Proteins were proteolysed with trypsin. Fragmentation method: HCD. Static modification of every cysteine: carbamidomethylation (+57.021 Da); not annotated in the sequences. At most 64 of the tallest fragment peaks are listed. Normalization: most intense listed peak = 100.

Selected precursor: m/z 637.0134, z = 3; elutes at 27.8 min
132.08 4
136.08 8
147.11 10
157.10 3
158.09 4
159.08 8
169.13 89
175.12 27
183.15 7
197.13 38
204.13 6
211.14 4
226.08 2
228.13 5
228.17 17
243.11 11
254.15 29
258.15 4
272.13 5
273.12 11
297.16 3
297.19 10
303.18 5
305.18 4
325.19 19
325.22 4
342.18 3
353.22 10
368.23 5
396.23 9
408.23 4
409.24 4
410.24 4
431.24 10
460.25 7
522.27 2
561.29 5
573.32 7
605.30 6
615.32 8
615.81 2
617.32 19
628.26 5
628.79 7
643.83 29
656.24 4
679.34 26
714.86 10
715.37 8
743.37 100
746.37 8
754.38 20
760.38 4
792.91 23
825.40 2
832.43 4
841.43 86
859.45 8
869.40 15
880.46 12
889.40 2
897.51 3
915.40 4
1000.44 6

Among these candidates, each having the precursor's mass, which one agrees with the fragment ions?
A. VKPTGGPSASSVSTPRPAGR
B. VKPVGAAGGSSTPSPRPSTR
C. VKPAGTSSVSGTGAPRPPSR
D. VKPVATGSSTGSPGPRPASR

VKPVGAAGGSSTPSPRPSTR, labeled B.

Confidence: high, 99%
Labelled peaks:
157.10	VG internal
158.09	y1-NH3
169.13	PV-CO internal
175.12	y1
197.13	PV internal
204.13	b4-NH3²⁺
211.14	b2-NH3
228.13	VGA internal
228.17	b2
254.15	PVG internal
273.12	AGGS internal
325.19	PVGA internal
325.22	b3
396.23	PVGAA internal
460.25	y4
561.29	y18³⁺
615.32	y12²⁺
643.83	y13²⁺
679.34	y14²⁺
714.86	y15²⁺
743.37	y16²⁺
792.91	y17²⁺
832.43	y18-H2O²⁺
841.43	y18²⁺
859.45	b19-NH3²⁺
880.46	y8-NH3